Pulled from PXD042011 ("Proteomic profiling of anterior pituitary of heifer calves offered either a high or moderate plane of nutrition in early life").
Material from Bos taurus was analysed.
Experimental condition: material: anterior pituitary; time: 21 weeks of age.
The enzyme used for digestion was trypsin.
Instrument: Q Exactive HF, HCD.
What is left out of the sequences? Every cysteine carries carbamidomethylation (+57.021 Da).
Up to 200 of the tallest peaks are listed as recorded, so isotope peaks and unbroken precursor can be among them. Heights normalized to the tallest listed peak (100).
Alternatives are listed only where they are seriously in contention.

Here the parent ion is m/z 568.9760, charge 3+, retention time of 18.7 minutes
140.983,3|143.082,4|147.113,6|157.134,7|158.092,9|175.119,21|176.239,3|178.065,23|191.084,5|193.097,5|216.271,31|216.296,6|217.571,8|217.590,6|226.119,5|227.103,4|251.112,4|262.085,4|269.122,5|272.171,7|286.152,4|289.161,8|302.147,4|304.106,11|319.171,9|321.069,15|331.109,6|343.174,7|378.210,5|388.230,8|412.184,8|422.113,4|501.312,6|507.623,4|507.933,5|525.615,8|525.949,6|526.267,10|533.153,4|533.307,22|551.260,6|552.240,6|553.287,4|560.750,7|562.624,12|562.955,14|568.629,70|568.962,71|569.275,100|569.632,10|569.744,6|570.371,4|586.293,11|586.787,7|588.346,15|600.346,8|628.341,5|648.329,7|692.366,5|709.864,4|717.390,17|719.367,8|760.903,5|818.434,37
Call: ALHQLRQEEPQSLR
Match confidence: high
Runners-up: none in contention
PTMs: none
Molecular formula: C72H121N25O23
Monoisotopic mass: 1703.9067 Da
Error: -0.3 ppm
Matched intensity: 8%
Bond coverage: 5 of 13
Peak identities: 175.119 y1 | 600.346 y5 | 628.341 y10 2+ | 692.366 y11 2+ | 760.903 y12 2+ | 553.287 b9 2+ | 158.092 y1-NH3 | 157.134 a2
Probably co-isolated: CCTESLVNR (2+), giving 289.161 y2 | 321.069 b2 | 388.230 y3 | 422.113 b3 | 501.312 y4 | 588.346 y5 | 717.390 y6 | 818.434 y7